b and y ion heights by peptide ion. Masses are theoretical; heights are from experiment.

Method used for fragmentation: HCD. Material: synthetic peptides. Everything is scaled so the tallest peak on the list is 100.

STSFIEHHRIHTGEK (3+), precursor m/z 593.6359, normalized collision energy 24
147.113 4 y1
189.087 18 b2
489.267 6 y8^2+
557.797 10 y9^2+
622.318 12 y10^2+
678.860 19 y11^2+
752.394 24 y12^2+
795.910 100 y13^2+
802.373 3 b7
816.898 7 b14^2+
846.434 1 y14^2+

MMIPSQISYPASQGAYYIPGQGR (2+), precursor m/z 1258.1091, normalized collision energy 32
175.119 3 y1
232.140 4 y2
263.088 16 b2
376.172 4 b3
417.220 2 y4
473.225 1 b4
514.273 100 y5
627.357 14 y6
688.316 7 b6
732.865 1 y14^2+
790.421 12 y7
801.400 3 b7
953.484 7 y8
1024.521 3 y9
1051.495 2 b9
1070.526 1 y20^2+
1081.542 11 y10
1209.601 4 y11
1296.633 8 y12
1367.670 3 y13
1464.723 68 y14
1627.786 14 y15
1714.818 20 y16
1827.902 5 y17

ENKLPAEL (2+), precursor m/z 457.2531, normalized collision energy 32
132.102 100 y1
244.093 4 b2
261.145 6 y2
372.188 8 b3
429.234 30 y4
485.272 26 b4
542.318 4 y5
653.362 13 b6
670.413 6 y6
782.404 8 b7

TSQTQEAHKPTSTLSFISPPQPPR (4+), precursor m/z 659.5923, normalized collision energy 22
185.116 3 y3^2+
189.087 2 b2
297.672 6 y5^2+
346.198 100 y6^2+
369.224 8 y3
389.714 31 y7^2+
418.193 1 b4
446.256 2 y8^2+
497.283 2 y4
533.265 2 b15^3+
546.252 2 b5
582.288 3 b16^3+
594.336 36 y5
619.983 3 b17^3+
648.994 28 b18^3+
681.344 2 b19^3+
691.389 72 y6
755.878 4 b14^2+
756.382 3 b21^3+
778.421 60 y7
799.394 21 b15^2+
872.929 78 b16^2+
883.390 1 b8
891.505 4 y8
929.471 32 b17^2+
972.987 39 b18^2+
1134.069 1 b21^2+

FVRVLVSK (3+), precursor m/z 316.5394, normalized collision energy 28
147.113 59 y1
167.110 1 y3^2+
202.126 9 b3^2+
234.145 83 y2
247.144 3 b2
251.660 2 b4^2+
308.202 1 b5^2+
333.213 29 y3
351.237 33 y6^2+
400.771 100 y7^2+
403.245 38 b3
446.297 6 y4
502.314 26 b4
545.366 5 y5
615.398 21 b5
714.466 3 b6

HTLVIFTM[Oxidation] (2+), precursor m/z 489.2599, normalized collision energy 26
166.053 100 y1
239.114 12 b2
267.101 71 y2
352.198 6 b3
414.169 14 y3
451.266 23 b4
527.253 2 y4
564.350 28 b5
711.419 17 b6
812.466 6 b7

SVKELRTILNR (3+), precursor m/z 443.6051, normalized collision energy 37
175.119 30 y1
187.108 4 b2
289.162 3 y2
357.219 1 b6^2+
386.743 3 y6^2+
402.246 7 y3
443.285 47 y7^2+
444.245 12 b4
507.806 36 y8^2+
515.330 6 y4
571.854 100 y9^2+
577.848 1 b10^2+
616.378 14 y5
621.388 6 y10^2+

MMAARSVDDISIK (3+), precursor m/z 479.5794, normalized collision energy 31
147.113 26 y1
260.197 11 y2
263.088 7 b2
347.229 11 y3
460.313 17 y4
516.788 3 y9^2+
552.306 9 y10^2+
575.340 6 y5
587.825 100 y11^2+
653.345 78 y12^2+
690.367 3 y6
876.467 2 y8

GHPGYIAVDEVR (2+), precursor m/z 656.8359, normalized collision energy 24
175.119 1 y1
195.088 100 b2
274.187 6 y2
292.140 2 b3
349.162 2 b4
403.230 5 y3
512.225 3 b5
518.257 2 y4
559.796 46 y10^2+
617.325 3 y5
625.309 3 b6
688.362 7 y6
696.346 1 b7
801.446 5 y7
964.510 2 y8
1021.531 4 y9
1039.484 2 b10
1118.584 67 y10

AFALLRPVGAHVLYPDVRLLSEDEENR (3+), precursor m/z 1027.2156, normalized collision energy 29
175.119 9 y1
219.113 2 b2
289.162 17 y2
290.150 5 b3
403.234 2 b4
418.204 5 y3
516.318 2 b5
547.247 22 y4
567.333 10 b11^2+
616.867 8 b12^2+
630.813 2 y10^2+
662.274 4 y5
672.419 4 b6
673.409 9 b13^2+
680.347 100 y11^2+
754.940 4 b14^2+
786.387 4 y13^2+
867.918 2 y14^2+
878.349 2 y7
973.995 2 y16^2+
988.565 2 b18^2+
991.433 2 y8
996.599 6 b10
1045.107 1 b19^2+
1104.517 3 y9
1106.553 1 y19^2+
1204.614 12 y21^2+
1209.686 2 b22^2+
1267.200 16 b23^2+
1331.721 3 b24^2+
1339.206 1 y23^2+
1720.953 21 b16

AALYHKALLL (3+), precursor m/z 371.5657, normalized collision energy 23
132.102 55 y1
143.081 34 b2
245.186 18 y2
256.166 4 b3
347.734 20 y6^2+
378.214 2 b7^2+
429.266 36 y7^2+
434.756 10 b8^2+
485.808 78 y8^2+
491.298 10 b9^2+
521.326 100 y9^2+
556.288 2 b5
557.402 12 y5
684.383 6 b6
694.461 31 y6
755.420 7 b7
857.524 14 y7
868.504 11 b8

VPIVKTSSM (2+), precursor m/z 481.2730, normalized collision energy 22
150.058 4 y1
197.128 8 b2
237.090 2 y2
310.213 3 b3
383.212 3 y7^2+
409.281 2 b4
431.739 100 y8^2+
553.265 5 y5
652.333 11 y6
765.417 19 y7
812.488 1 b8
862.470 10 y8

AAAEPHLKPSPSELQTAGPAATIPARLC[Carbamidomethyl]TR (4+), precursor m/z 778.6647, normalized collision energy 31
143.081 14 b2
175.119 5 y1
214.119 19 b3
343.161 10 b4
437.240 2 y7^2+
442.915 5 y12^3+
493.782 1 y8^2+
544.306 5 y9^2+
549.281 3 y4
550.298 3 b11^2+
577.273 5 b6
579.824 6 y10^2+
615.343 5 y11^2+
628.327 1 b19^3+
658.336 10 b13^2+
663.869 36 y12^2+
690.357 11 b7
692.380 71 y13^2+
704.041 4 y20^3+
705.382 2 y5
709.367 1 b22^3+
714.878 8 b14^2+
727.898 62 y14^2+
765.402 4 y22^3+
778.422 85 y15^2+
778.907 100 b15^2+
779.413 60 b24^3+
808.101 4 y23^3+
818.452 6 b8
829.431 3 b16^2+
842.452 44 y16^2+
864.949 2 b17^2+
873.472 2 y7
891.482 3 y25^3+
893.460 2 b18^2+
898.994 14 y17^2+
915.505 1 b9
923.832 10 y26^3+
963.515 4 y18^2+
990.526 2 y28^3+
1002.537 5 b10
1007.031 4 y19^2+
1055.557 4 y20^2+
1087.604 3 y9
1099.073 2 y21^2+
1147.600 14 y22^2+
1211.647 2 y23^2+
1268.189 1 y24^2+
1315.664 4 b13
1428.748 3 b14